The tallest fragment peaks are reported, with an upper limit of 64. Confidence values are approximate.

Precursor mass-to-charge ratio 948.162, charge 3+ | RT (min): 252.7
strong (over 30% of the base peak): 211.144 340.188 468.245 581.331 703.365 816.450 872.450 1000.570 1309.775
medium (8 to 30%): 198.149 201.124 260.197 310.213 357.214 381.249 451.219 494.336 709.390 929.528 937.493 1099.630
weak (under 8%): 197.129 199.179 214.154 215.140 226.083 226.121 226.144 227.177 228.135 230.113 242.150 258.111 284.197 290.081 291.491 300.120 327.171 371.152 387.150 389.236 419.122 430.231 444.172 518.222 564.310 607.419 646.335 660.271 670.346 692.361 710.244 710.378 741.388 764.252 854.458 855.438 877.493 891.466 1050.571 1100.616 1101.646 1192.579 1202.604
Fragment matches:
y2	260.197
y3	389.236
y5	646.335
y6	703.365
y7	816.450
y8	929.528
y9	1000.570
y10	1099.630
y12	1309.775
b2	227.177
a2	199.179
internal AGI	242.150
internal EAG	258.111
internal LVA	284.197
internal PLV	310.213
internal GIPL	381.249
internal EQE	387.150
internal C[Carbamidomethyl]EE	419.122
internal GEQE	444.172
internal PLVAI	494.336
internal PLVAII	607.419
Match: LLN[Deamidated]QLQYC[Carbamidomethyl]EEAGIPLVAIIGEQELK
Estimated confidence: 0.30
Other possibilities: LLNQ[Deamidated]LQYC[Carbamidomethyl]EEAGIPLVAIIGEQELK - 0.25; LLNQLQ[Deamidated]YC[Carbamidomethyl]EEAGIPLVAIIGEQELK - 0.20; LLNQLQYC[Carbamidomethyl]EEAGIPLVAIIGEQELK picked at isotope +1 - 0.10
Taxon: Homo sapiens

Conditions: The sample comes from Homo sapiens. The sample: material: high-grade serous ovarian tumour tissue; clinical group: high-grade serous ovarian cancer. The digestion used trypsin. Fragmentation: HCD.